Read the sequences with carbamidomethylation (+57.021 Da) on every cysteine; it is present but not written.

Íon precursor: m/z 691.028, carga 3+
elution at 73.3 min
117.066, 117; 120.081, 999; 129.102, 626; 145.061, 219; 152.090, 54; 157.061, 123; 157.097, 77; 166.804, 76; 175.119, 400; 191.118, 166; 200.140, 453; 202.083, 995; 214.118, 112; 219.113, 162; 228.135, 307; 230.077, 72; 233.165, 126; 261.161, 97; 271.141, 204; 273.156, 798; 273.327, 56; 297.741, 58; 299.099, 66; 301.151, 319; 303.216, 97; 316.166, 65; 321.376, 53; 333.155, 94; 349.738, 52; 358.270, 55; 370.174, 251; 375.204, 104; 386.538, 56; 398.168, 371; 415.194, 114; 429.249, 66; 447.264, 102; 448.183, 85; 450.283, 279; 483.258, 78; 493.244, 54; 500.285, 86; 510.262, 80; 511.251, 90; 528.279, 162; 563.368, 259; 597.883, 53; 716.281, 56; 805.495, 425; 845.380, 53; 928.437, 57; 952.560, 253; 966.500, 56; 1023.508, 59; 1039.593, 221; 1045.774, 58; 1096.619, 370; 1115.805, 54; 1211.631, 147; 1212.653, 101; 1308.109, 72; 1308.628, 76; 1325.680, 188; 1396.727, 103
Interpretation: SGGVNLFANDGSFLELFKR, probability 0.99
Theoretical neutral mass: 2070.0534 Da
Intensity explained: 81%
Protein match: Telomerase RNA component interacting RNase (TRIR, Q9BQ61)
Residues: 53-71
Order not fixed by the main ion series: S1-G2, N9-D10, L14-E15
Fragment assignments: 117.07 a2, 120.08 immonium F, 129.10 GV-CO internal, 145.06 b2, 157.10 GV internal, 175.12 y1, 191.12 FA-CO internal, 200.14 NL-CO internal, 202.08 b3, 214.12 VN internal, 219.11 FA internal, 228.14 NL internal, 230.08 ND internal, 233.17 LF-CO internal, 261.16 LF internal, 271.14 GVN internal, 273.16 a4, 301.15 b4, 303.22 y2, 333.16 FAN internal, 375.20 NLF internal, 398.17 b5-NH3, 415.19 b5, 448.18 FAND internal, 450.28 y3, 500.29 a6, 511.25 b6-NH3, 528.28 b6, 563.37 y4, 805.50 y6, 952.56 y7, 1039.59 y8, 1096.62 y9, 1325.68 y11, 1396.73 y12

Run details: Sample from Homo sapiens. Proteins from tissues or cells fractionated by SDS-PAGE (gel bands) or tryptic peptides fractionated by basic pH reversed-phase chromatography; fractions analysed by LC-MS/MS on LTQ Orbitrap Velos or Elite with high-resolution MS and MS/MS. Conditions of this sample: clinical group: histologically normal; time: adult; material: natural killer cells; extract: basic reversed-phase peptide fractionation; method: basic reversed-phase fractionation, LTQ Orbitrap Velos; fraction: 23. The fragments were produced by HCD.